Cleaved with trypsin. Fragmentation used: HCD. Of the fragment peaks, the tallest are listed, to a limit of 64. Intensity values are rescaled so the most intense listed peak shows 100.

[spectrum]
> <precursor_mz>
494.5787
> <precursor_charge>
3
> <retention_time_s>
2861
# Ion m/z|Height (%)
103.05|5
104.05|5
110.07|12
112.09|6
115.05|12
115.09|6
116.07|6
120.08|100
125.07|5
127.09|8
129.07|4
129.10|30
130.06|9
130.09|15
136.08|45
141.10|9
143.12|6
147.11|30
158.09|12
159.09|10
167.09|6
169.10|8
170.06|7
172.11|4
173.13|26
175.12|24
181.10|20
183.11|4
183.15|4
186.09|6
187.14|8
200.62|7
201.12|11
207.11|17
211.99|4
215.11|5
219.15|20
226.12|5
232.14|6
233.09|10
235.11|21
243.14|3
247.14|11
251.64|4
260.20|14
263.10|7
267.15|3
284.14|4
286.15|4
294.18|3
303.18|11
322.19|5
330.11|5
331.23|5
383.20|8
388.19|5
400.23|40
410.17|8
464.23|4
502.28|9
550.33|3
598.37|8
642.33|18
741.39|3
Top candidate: VFFDMTVGGQPAGR
Estimated confidence: 99%
Monoisotopic mass: 1480.7133 Da
Precursor error: +0.7 ppm
Share of listed intensity explained: 39%
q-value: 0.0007
Precursor neutral mass: 1480.714 Da
Fragment assignments:
104.05: M immonium
112.09: R-17 immonium
120.08: F immonium
158.09: y1-17
175.12: y1
200.62: y4^2
215.11: y2-17
219.15: a2
226.12: int PAG
232.14: y2
247.14: b2
286.15: y3-17
303.18: y3
383.20: y4-17
400.23: y4
410.17: int FFD
642.33: y7
741.39: y8